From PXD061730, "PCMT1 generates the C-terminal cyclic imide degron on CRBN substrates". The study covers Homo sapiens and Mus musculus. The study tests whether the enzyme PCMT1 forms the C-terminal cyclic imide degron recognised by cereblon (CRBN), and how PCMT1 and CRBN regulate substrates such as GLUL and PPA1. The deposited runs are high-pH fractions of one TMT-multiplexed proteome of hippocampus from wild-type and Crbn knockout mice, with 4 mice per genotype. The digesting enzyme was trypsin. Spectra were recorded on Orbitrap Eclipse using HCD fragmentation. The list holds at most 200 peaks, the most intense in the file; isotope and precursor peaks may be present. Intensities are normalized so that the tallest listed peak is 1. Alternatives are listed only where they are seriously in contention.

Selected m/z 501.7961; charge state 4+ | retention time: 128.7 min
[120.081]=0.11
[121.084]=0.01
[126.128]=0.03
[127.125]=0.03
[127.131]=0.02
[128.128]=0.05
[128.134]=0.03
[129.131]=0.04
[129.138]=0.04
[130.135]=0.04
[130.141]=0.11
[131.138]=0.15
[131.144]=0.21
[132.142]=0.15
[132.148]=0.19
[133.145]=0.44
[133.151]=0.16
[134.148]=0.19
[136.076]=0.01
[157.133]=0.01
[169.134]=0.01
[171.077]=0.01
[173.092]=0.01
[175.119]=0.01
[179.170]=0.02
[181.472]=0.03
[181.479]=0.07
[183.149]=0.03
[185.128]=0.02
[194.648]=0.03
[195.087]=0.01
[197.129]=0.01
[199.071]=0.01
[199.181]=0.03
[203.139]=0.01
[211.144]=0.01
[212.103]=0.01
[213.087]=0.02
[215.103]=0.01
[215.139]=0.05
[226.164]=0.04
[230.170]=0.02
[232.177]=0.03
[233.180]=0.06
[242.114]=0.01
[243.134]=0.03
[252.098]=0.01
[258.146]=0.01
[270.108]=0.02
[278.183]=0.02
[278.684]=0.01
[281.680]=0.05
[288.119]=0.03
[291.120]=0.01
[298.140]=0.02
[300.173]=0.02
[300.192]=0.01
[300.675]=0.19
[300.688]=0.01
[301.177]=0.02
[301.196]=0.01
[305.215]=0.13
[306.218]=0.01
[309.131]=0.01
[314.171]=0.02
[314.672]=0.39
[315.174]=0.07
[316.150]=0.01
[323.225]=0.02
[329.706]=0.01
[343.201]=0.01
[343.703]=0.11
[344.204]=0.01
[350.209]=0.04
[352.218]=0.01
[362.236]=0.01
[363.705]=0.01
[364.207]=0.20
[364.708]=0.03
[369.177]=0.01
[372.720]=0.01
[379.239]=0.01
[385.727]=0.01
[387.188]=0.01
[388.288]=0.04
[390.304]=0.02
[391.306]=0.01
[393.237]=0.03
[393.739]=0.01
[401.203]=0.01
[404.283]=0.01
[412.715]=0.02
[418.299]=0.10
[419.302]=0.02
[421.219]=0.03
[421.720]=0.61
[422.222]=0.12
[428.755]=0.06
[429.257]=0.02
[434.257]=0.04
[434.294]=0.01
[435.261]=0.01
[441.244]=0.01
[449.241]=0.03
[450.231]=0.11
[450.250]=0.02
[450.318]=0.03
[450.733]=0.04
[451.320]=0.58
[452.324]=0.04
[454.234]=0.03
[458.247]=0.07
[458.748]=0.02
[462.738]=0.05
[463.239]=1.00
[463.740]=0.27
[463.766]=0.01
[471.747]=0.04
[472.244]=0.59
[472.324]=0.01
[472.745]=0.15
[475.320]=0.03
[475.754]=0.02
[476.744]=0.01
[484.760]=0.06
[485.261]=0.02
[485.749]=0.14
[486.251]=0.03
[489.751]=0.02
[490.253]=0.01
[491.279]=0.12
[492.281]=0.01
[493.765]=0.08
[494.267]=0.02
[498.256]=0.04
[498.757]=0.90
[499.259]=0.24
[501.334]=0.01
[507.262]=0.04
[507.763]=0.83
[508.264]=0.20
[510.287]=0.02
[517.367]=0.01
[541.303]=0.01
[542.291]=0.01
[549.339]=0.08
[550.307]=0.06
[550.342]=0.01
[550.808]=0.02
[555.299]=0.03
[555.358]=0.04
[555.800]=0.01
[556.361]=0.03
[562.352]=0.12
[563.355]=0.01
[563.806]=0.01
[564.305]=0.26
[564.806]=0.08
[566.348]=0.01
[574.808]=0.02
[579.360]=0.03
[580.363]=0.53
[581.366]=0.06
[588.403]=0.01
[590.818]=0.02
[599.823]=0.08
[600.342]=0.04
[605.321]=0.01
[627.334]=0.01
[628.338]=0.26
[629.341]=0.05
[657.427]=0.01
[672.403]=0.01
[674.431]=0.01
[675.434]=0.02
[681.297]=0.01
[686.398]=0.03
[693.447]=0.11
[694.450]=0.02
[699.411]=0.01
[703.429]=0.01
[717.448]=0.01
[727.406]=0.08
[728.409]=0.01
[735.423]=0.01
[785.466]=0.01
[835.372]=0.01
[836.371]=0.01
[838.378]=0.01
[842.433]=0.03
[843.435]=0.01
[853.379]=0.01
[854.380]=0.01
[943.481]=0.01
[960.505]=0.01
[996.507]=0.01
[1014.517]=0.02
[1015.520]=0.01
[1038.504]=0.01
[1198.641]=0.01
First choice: [+304.2071]-EGHVDTALALLEK[+304.2071]
Assignment confidence: 99%
Mass error: +0.2 ppm
Taxon: Mus musculus
Measured neutral mass: 2003.155 Da
Fragment assignments: [(126.13, "tag reporter"), (127.13, "tag reporter"), (127.13, "tag reporter"), (128.13, "tag reporter"), (128.13, "tag reporter"), (129.13, "tag reporter"), (129.14, "tag reporter"), (130.14, "tag reporter"), (130.14, "tag reporter"), (131.14, "tag reporter"), (131.14, "tag reporter"), (132.14, "tag reporter"), (132.15, "tag reporter"), (133.15, "tag reporter"), (133.15, "tag reporter"), (134.15, "tag reporter"), (157.13, "int. AL-CO"), (173.09, "int. TA"), (185.13, "int. AL"), (195.09, "int. GH"), (215.10, "int. VD"), (215.14, "int. LE-CO"), (226.16, "y1++"), (243.13, "int. LE"), (270.11, "int. DTA-H2O"), (281.68, "y2-H2O++"), (288.12, "int. DTA"), (298.14, "int. VDT-H2O"), (305.22, "whole tag"), (306.22, "whole tag isotope"), (314.67, "b3++"), (315.17, "b3++ isotope"), (316.15, "int. VDT"), (364.21, "b4++"), (364.71, "b4++ isotope"), (387.19, "int. VDTA"), (401.20, "int. DTAL"), (412.72, "b5-H2O++"), (421.72, "b5++"), (422.22, "b5++ isotope"), (434.26, "b1"), (434.29, "y1-NH3"), (435.26, "b1 isotope"), (451.32, "y1"), (452.32, "y1 isotope"), (463.24, "b6-H2O++"), (463.74, "b6-H2O++ isotope"), (472.24, "b6++"), (472.75, "b6++ isotope"), (491.28, "b2"), (492.28, "b2 isotope"), (498.76, "b7-H2O++"), (499.26, "b7-H2O++ isotope"), (507.76, "b7++"), (508.26, "b7++ isotope"), (555.30, "b8-H2O++"), (555.80, "b8-H2O++ isotope"), (562.35, "y2-H2O"), (563.36, "y2-H2O isotope"), (564.31, "b8++"), (564.81, "b8++ isotope"), (580.36, "y2"), (581.37, "y2 isotope"), (590.82, "b9-H2O++"), (599.82, "b9++"), (600.34, "a3"), (628.34, "b3"), (629.34, "b3 isotope"), (675.43, "y3-H2O"), (693.45, "y3"), (694.45, "y3 isotope"), (699.41, "a4"), (727.41, "b4"), (728.41, "b4 isotope"), (842.43, "b5"), (843.44, "b5 isotope"), (943.48, "b6"), (996.51, "b7-H2O"), (1014.52, "b7"), (1015.52, "b7 isotope"), (1198.64, "b9")]